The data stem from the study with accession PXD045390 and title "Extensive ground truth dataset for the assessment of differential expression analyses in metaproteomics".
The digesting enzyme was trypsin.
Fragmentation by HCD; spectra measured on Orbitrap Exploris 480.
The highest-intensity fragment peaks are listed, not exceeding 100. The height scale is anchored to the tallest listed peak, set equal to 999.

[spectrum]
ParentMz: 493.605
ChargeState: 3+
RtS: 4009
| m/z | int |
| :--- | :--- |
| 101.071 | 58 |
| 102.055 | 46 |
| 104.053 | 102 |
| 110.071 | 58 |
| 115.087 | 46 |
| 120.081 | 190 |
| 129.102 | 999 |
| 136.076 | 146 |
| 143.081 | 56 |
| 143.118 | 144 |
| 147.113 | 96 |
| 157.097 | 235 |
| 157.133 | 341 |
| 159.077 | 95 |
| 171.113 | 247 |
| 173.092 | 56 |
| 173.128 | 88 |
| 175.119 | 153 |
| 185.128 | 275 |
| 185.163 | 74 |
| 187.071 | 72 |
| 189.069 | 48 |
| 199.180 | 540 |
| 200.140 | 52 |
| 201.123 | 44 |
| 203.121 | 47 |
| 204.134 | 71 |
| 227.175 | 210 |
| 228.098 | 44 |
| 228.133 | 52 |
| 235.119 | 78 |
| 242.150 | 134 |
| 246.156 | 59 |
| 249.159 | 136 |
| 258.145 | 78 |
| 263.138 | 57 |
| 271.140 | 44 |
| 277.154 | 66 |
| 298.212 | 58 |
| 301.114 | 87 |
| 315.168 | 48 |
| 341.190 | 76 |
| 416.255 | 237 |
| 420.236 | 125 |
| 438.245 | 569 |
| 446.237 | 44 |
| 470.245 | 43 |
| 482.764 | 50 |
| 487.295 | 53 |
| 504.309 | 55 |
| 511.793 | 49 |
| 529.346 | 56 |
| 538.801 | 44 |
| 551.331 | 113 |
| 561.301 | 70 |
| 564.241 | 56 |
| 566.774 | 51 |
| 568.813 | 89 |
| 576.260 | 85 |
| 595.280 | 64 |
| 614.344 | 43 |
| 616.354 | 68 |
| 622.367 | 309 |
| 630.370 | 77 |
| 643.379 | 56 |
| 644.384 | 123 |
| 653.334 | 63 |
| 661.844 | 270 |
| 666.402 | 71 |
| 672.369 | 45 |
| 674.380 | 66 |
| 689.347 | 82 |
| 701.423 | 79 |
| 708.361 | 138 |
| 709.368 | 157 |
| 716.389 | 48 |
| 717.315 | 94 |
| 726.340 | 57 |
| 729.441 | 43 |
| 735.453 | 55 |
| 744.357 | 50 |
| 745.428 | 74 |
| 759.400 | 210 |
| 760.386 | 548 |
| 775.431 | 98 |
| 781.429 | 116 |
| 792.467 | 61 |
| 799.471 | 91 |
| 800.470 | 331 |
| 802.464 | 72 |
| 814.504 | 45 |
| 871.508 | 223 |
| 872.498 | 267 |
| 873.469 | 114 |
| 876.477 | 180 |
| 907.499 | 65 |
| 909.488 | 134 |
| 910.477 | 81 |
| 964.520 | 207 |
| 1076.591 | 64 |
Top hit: LGSTGVGN[Deamidated]GIAIPHGK (confidence 0.99)
Elemental formula: C64H107N19O21; Backbone bonds with an ion: 12 of 15; Neutral mass: 1477.793 Da; Residues the ladder does not order: L1-G2, T4-V6
Labelled peaks: y1+ (147.11), y2+ (204.13), y3+ (341.19), y4+ (438.25), y5+ (551.33), y6+ (622.37), y7+ (735.45), y8+ (792.47), y9+ (907.50), y10+ (964.52), y10++ (482.76), b2+ (171.11), b3+ (258.15), b9+ (744.36), y1-H2O+ (129.10), y4-H2O+ (420.24), b9-H2O+ (726.34), a2+ (143.12), H immonium (110.07)